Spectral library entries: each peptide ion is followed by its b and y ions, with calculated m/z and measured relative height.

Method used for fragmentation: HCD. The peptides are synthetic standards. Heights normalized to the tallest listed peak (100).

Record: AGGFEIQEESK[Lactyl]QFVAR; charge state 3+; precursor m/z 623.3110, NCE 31
    129.066   27% = b2
    175.119   100% = y1
    186.087   11% = b3
    246.156   49% = y2
    333.156   18% = b4
    345.224   52% = y3
    410.737   2% = y6 2+
    462.198   35% = b5
    492.293   66% = y4
    575.282   16% = b6
    620.352   98% = y5
    647.325   3% = y10 2+
    703.341   16% = b7
    703.867   3% = y11 2+
    820.468   15% = y6
    832.384   10% = b8
    847.407   2% = b15 2+
    907.500   16% = y7
    961.426   3% = b9

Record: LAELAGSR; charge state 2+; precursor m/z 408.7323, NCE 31
    175.119   33% = y1
    185.128   75% = b2
    195.608   5% = y4 2+
    252.150   2% = y5 2+
    262.151   4% = y2
    314.171   34% = b3
    319.172   35% = y3
    352.190   1% = y7 2+
    390.210   60% = y4
    427.255   3% = b4
    498.292   1% = b5
    503.294   54% = y5
    555.314   3% = b6
    632.336   100% = y6
    703.373   53% = y7

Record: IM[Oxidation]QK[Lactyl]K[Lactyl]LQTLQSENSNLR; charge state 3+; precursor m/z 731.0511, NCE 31
    175.119   77% = y1
    261.127   30% = b2
    288.203   16% = y2
    389.185   28% = b3
    395.212   17% = b5 2+
    402.246   29% = y3
    410.201   5% = y7 2+
    451.754   19% = b6 2+
    489.278   15% = y4
    515.784   13% = b7 2+
    566.308   11% = b8 2+
    589.301   63% = b4
    603.321   29% = y5
    645.326   8% = y11 2+
    730.395   2% = b11 2+
    789.417   75% = b5
    819.396   83% = y7
    895.454   5% = b14 2+
    902.502   27% = b6
    947.454   100% = y8
    952.475   1% = b15 2+
    1030.560   2% = b7
    1060.538   24% = y9
    1131.608   4% = b8
    1161.586   32% = y10
    1289.644   4% = y11
    1402.729   10% = y12